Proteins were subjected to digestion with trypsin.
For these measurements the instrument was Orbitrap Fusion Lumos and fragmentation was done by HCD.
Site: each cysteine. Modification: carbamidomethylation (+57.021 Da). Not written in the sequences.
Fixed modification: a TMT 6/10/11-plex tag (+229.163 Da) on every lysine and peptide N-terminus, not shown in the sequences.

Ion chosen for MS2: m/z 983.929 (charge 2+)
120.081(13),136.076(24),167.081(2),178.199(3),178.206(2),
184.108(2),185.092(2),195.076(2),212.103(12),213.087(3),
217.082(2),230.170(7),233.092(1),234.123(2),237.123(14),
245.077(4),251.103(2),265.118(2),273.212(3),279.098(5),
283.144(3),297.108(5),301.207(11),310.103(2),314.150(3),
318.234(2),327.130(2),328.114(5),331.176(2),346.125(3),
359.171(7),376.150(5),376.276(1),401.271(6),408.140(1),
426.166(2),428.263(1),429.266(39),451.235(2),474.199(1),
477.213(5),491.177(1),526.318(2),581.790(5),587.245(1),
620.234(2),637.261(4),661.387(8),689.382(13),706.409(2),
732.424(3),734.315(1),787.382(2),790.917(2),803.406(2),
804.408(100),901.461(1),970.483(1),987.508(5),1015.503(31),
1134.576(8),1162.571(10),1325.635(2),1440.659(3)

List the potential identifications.
AQPYDPNFYDETYD (99%)

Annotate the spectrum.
{"120.081": "Imm-F", "136.076": "Imm-Y", "184.108": "int PN-CO", "185.092": "int DP-CO", "212.103": "int PN", "213.087": "int DP", "217.082": "int DE-CO", "230.170": "intact tag", "237.123": "int TY-CO", "245.077": "int DE", "265.118": "int TY", "273.212": "a1", "279.098": "y2-H2O", "297.108": "y2", "301.207": "b1", "327.130": "int DPN", "328.114": "int DET-H2O", "346.125": "int DET", "359.171": "int PNF", "376.150": "int PYD", "401.271": "a2", "408.140": "int YDE", "426.166": "int FYD", "429.266": "b2", "474.199": "int DPNF", "526.318": "b3", "587.245": "int PYDPN", "637.261": "int PNFYD", "661.387": "a4", "689.382": "b4", "734.315": "int PYDPNF", "787.382": "b5-NH3", "804.408": "b5", "901.461": "b6", "987.508": "a7", "1015.503": "b7", "1134.576": "a8", "1162.571": "b8", "1325.635": "b9", "1440.659": "b10"}

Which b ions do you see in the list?
b1, b2, b3, b4, b5, b6, b7, b8, b9 and b10.